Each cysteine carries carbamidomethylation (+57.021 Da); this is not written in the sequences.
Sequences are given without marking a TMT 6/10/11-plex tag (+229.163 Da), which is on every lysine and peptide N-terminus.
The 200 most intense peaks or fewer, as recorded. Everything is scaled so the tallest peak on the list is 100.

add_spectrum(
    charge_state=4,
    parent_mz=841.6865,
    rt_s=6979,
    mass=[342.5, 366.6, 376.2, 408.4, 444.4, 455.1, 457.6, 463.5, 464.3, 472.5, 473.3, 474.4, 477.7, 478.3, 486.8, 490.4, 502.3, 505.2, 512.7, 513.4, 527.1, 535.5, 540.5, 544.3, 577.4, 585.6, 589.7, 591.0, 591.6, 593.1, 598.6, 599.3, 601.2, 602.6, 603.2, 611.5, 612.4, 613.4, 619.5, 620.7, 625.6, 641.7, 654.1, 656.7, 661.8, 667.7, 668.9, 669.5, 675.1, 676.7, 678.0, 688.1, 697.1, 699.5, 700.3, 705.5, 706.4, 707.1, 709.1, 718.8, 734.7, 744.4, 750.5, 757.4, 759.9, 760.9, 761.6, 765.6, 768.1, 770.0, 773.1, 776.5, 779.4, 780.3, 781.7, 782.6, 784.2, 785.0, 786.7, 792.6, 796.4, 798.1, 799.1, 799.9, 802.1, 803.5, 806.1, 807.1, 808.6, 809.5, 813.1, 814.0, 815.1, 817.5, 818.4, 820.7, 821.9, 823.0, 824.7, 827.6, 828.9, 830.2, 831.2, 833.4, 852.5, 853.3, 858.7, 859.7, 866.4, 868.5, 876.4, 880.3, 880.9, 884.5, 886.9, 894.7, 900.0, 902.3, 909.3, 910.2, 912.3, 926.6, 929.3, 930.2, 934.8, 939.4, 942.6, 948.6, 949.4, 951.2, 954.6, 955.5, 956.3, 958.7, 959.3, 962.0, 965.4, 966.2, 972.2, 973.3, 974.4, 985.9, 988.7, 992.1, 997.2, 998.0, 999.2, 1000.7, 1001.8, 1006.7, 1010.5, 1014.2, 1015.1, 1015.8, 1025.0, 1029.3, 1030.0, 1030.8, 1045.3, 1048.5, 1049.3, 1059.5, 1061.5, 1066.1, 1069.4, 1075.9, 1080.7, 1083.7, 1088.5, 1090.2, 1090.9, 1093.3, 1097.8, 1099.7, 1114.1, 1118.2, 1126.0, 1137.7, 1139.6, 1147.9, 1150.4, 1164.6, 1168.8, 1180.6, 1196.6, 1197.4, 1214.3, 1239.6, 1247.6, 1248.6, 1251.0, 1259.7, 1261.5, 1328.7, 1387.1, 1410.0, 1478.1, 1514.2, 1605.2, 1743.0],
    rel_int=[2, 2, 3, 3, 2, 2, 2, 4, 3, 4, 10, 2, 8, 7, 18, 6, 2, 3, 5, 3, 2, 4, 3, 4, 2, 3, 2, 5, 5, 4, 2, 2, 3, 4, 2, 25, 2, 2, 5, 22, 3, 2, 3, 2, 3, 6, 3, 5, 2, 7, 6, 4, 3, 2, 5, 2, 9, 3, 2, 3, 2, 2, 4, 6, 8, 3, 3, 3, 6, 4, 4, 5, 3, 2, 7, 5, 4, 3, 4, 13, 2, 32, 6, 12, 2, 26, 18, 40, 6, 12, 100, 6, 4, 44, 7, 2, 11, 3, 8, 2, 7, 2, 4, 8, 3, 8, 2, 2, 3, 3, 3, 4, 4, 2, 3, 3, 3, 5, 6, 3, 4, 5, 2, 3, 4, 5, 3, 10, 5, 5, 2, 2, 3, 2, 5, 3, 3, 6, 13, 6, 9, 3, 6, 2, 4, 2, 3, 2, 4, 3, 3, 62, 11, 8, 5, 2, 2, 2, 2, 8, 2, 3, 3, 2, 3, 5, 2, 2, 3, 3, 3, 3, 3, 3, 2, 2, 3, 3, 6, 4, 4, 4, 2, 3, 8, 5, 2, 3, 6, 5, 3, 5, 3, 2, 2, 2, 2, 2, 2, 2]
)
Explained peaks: 1014.2 y14^2+, 817.5 parent-H3PO4^4+, 798.1 y17^3+, 620.7 b10-H3PO4^2+, 806.1 b18^3+, 486.8 b7^2+, 821.9 b13-H2O^2+, 473.3 y2-NH3, 948.6 y6, 706.4 b15^3+ or b16-H3PO4^3+, 1196.6 y17^2+, 1048.5 y15-H3PO4^2+, 490.4 y2, 757.4 b5, 949.4 y6 isotope, 1239.6 b10-H3PO4, 474.4 y2-NH3 isotope
Peptide: TSSDHTNPTS(ph)PLLVKPSDLSEENK
Conf.: very likely
Explained intensity: 24% | Protein: RalBP1-associated Eps domain-containing protein 1 (Reps1, O54916) | Location: 473-496 | Species: Mus musculus | Measured neutral mass: 3362.717 Da | Order not shown by the fragments: T1-H5, T6-N7, P8-S10, P11-D18, L19-E22, N23-K24

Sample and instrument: Source organism: Mus musculus. Striatum lysed in RIPA, acetone precipitated, reduced/alkylated, trypsin digested, TMT labelled and pooled; phosphopeptides enriched with Fe-NTA; nanoLC on PepMap C18 (240 min gradient), Orbitrap Fusion SPS-MS3. Sample conditions: material: striatum; treatment: L-DOPA; extract: phosphopeptide enrichment (Fe-NTA). Peptides were generated by digestion with trypsin. The measurements used Orbitrap Fusion as the mass spectrometer and CID for fragmentation. Low-resolution MS/MS; allow 0.5 m/z on fragment masses.